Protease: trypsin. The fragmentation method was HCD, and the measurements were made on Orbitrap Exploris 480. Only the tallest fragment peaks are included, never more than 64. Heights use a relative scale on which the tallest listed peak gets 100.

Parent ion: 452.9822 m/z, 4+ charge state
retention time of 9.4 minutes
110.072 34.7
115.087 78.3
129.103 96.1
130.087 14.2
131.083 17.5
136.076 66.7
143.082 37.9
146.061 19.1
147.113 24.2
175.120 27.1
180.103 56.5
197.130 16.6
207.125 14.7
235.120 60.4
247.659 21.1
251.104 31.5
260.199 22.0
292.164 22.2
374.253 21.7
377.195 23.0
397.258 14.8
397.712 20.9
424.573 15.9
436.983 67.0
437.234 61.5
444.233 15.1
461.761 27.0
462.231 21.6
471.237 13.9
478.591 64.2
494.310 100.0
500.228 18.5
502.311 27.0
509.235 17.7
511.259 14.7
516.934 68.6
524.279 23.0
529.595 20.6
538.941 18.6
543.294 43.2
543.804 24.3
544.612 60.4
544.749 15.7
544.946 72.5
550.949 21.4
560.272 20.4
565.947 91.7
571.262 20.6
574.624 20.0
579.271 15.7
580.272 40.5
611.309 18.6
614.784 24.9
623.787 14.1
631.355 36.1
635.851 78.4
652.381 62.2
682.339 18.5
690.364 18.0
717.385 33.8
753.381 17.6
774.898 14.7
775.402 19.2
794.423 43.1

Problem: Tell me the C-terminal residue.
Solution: Arginine, R.

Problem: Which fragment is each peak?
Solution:
- immonium Y, 136.076
- y1, 175.120
- b2-CH4SO, 197.130
- y3, 374.253
- y6^2, 397.712
- precursor-CH4SO^4, 436.983
- precursor-CH4SO^4 iso1, 437.234
- y7^2, 461.761
- y11^3, 478.591
- y4, 502.311
- y12^3, 516.934
- y8^2, 543.294
- y13^3, 565.947
- y5, 631.355
- y10^2, 635.851
- y11^2, 717.385
- y12^2, 774.898
- y12^2 iso1, 775.402
- y6, 794.423

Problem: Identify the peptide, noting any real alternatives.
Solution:
* LM(+15.99)DYGKYKYEQAKR: very high, 99%

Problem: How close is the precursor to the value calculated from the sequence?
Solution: Expected m/z 452.9805; deviation +3.9 ppm.

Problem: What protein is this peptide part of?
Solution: Translation initiation factor IF-3 (infC, A0A8S0XAJ7), residues 44 to 57.